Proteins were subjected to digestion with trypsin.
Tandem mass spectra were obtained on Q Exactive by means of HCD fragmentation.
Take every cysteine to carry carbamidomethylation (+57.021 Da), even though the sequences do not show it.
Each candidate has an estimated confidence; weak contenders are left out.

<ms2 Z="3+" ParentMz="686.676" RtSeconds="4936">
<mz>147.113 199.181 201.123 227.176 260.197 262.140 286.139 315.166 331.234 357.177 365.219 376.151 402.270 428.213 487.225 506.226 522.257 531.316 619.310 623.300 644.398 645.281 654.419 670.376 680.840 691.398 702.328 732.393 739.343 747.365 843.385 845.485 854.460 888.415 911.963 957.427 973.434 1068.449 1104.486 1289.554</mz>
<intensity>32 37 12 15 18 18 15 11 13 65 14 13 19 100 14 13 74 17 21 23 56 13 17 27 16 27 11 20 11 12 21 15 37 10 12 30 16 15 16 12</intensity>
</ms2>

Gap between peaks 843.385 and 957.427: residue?
With a residue mass of 114.043, asparagine (N) matches the gap of 114.042.

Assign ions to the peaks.
y1 +K	147.11
y2 +D	262.14
y4 +PY	522.26
y5 +T	623.30
y7 +GY	843.39
y8 +N	957.43
b2 +LI	227.18
b6	732.39
b7 +L	845.49
a2	199.18
PYD internal	376.15
KDDF internal	506.23

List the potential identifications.
LIKDDFLQQNGYTPYDK
ID confidence: confident, 99%
Competing matches: nothing close
Likely interfering peptide: KADLLIISDNPHQMDAFK (3+), giving b3 315.17, y3 365.22, b6 654.42, y6 739.34, y11 1289.55